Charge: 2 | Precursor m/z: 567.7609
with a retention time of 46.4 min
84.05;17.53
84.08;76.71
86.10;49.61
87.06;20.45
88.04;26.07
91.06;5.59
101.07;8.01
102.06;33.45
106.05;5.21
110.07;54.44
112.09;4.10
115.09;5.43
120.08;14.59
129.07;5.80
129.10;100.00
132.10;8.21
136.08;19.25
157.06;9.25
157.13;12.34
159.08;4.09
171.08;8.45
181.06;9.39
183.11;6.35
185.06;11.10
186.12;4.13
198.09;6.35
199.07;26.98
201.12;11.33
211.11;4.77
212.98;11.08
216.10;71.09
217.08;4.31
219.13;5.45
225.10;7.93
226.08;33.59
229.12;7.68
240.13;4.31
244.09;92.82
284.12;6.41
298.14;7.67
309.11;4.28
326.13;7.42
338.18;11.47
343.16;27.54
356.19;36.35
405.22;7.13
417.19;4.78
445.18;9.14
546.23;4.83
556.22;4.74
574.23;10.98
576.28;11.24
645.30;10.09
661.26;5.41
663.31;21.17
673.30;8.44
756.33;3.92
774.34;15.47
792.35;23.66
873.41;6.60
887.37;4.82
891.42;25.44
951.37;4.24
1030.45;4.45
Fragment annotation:
ion	m/z
y1	132.10
y2	219.13
y3	356.19
y5	576.28
y6	663.31
y7	792.35
y8	891.42
b2	244.09
b3	343.16
y2-H2O	201.12
y3-H2O	338.18
y6-H2O	645.30
y7-H2O	774.34
y8-H2O	873.41
b2-H2O	226.08
b3-NH3	326.13
a1	87.06
a2	216.10
ES-H2O internal	199.07
EV-H2O internal	211.11
ES internal	217.08
HS internal	225.10
EV internal	229.12
SGYH internal	445.18
imm(E-H2O)	84.05
imm(L/I)	86.10
imm(E)	102.06
imm(H)	110.07
imm(Y)	136.08
Ranking:
1. NEVESGYHSL | 0.99
Elemental formula: C48H71N13O19
Calculated mass: 1133.4989 Da
Explained intensity: 62%
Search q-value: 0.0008
Source protein: Thymocyte selection-associated high mobility group box protein TOX (TOX, O94900)
Location: 87-96
Precursor neutral mass: 1133.507 Da

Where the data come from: Sample: Homo sapiens. Recorded for this sample: strain: HAP1; material: cultured cells; extract: HLA class I immunopeptides (W6/32 immunoprecipitation). Prep note: protease digestion skipped. How were the spectra acquired? On Q Exactive HF, using HCD.